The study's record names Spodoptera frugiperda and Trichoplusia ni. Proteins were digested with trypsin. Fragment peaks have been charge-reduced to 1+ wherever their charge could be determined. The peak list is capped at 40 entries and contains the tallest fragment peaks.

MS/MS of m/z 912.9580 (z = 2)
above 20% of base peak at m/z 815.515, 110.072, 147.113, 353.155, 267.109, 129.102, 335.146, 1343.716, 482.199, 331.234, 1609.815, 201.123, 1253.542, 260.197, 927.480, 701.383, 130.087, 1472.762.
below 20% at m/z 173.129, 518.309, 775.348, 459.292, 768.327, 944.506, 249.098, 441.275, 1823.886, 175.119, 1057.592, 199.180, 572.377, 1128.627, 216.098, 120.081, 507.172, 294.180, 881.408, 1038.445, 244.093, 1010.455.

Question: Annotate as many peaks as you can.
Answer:
| m/z | ion |
|---|---|
| 147.11 | y(1)+ +K |
| 260.20 | y(2)+ +L |
| 331.23 | y(3)+ +A |
| 459.29 | y(4)+ +Q |
| 572.38 | y(5)+ +L |
| 944.51 | y(8)+ +ENE |
| 1057.59 | y(9)+ +L |
| 1128.63 | y(10)+ +A |
| 1343.72 | y(12)+ +TN |
| 1472.76 | y(13)+ +E |
| 1609.82 | y(14)+ +H |
| 216.10 | b(2)+ +SQ |
| 353.16 | b(3)+ +H |
| 482.20 | b(4)+ +E |
| 768.33 | b(7)+ +TNA |
| 881.41 | b(8)+ +L |
| 1010.46 | b(9)+ +E |
| 1253.54 | b(11)+ +NE |
| 129.10 | y(1)-H2O+ |
| 130.09 | y(1)-NH3+ |
| 927.48 | y(8)-NH3+ |
| 335.15 | b(3)-H2O+ |
| 244.09 | int(EN) |
| 249.10 | int(HE-H2O) |
| 267.11 | int(HE) |
| 110.07 | immonium H |

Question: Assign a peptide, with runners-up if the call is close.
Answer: SQHETNALENELQALK
Estimated confidence: 99%